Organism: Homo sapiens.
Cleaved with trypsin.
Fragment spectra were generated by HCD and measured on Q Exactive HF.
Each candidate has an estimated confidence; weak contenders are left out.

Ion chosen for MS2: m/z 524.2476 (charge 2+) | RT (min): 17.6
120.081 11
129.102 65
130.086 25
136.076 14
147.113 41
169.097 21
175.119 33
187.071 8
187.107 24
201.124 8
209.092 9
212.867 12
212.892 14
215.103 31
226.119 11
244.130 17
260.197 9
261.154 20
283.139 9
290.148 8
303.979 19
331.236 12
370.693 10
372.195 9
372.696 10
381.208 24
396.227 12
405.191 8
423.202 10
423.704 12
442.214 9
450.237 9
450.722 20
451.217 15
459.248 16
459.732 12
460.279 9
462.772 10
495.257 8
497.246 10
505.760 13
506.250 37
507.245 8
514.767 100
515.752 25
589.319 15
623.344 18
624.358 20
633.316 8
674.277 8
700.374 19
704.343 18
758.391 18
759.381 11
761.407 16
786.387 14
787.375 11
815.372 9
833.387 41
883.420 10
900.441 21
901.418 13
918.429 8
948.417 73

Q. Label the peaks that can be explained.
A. 147.113 -> y_1 +K; 260.197 -> y_2 +L; 331.236 -> y_3 +A; 460.279 -> y_4 +E; 589.319 -> y_5 +E; 704.343 -> y_6 +D; 833.387 -> y_7 +E; 948.417 -> y_8 +D; 215.103 -> b_2 +VD; 129.102 -> y_1-H2O; 130.086 -> y_1-NH3; 815.372 -> y_7-H2O; 187.107 -> a_2

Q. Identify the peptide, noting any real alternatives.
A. VDEDEEALK
Probability: 99%

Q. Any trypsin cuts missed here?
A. None.

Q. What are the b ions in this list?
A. b2.

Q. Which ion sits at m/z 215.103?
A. m/z 215.103 represents b_2, namely the first 2 residues (VD), charge 1+.